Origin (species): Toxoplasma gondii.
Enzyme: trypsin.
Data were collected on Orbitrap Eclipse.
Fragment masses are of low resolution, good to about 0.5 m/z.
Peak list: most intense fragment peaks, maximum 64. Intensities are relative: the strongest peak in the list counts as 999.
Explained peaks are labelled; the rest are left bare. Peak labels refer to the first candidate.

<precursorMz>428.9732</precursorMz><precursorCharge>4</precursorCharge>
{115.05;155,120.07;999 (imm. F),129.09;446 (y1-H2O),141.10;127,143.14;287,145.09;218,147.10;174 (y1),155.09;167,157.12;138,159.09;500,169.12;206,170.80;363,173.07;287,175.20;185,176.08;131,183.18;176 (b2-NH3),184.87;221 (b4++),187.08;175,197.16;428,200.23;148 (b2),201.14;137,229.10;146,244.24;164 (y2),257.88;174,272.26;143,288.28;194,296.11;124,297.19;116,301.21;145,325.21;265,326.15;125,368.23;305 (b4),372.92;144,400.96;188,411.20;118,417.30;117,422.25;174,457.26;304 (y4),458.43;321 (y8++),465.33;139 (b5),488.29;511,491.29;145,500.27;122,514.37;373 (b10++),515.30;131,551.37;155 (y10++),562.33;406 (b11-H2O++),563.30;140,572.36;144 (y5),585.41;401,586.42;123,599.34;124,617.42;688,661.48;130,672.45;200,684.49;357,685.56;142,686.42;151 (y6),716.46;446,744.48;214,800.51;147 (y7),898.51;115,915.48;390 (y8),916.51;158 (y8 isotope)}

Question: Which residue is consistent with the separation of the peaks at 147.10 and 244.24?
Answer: The observed gap, 97.14, agrees with the residue mass of proline (P), 97.05.

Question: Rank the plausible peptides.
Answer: AKAPPFSVDNNDGRPK
How sure: 99%

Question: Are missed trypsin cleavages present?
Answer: It contains 1, located after K2.

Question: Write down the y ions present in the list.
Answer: y1, y2, y4, y5, y6, y7, y8 and y10.

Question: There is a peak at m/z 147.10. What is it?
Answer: The identity of the m/z 147.10 peak is y1: the last residue (K), charge 1+.